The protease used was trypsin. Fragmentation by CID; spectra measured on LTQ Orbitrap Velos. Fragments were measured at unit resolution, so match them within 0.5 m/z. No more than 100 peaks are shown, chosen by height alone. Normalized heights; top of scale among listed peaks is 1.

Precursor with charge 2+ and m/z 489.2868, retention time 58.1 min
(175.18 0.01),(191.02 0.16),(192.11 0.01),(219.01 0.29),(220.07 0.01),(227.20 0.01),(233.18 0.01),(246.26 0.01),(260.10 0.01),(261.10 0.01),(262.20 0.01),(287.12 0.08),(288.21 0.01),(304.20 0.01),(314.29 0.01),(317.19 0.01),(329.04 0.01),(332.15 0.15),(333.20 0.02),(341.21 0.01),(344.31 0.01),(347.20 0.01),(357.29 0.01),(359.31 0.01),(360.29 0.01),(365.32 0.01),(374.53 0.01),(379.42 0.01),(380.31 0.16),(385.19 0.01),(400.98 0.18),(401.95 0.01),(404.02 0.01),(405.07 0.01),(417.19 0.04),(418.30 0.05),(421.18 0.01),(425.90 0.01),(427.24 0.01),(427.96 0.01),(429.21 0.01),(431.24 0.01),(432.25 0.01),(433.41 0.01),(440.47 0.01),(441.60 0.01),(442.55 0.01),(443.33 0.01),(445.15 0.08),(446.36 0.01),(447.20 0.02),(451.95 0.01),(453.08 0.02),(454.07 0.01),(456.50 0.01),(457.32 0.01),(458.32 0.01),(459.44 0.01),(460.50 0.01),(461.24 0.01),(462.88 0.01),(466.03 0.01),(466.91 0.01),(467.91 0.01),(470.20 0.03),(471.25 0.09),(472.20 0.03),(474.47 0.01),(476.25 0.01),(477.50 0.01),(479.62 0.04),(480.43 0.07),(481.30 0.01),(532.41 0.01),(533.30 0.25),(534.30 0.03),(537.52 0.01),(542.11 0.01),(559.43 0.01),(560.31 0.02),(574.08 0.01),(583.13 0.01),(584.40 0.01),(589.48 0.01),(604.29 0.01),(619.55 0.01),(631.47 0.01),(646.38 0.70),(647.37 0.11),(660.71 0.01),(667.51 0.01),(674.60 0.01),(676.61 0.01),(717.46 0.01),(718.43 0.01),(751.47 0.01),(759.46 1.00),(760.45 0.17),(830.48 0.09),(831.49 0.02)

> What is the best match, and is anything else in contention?
M(ox)ALLSSVLK
Probability correct: 85%

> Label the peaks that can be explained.
533.30 y5; 646.38 y6; 759.46 y7; 380.31 y7++; 830.48 y8; 219.01 b2; 332.15 b3; 445.15 b4; 191.02 a2; 417.19 a4; 480.43 prec-H2O++; 534.30 y5 M+1; 647.37 y6 M+1; 760.45 y7 M+1

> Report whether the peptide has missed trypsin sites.
Missed sites: 0.

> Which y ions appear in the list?
y5, y6, y7 and y8.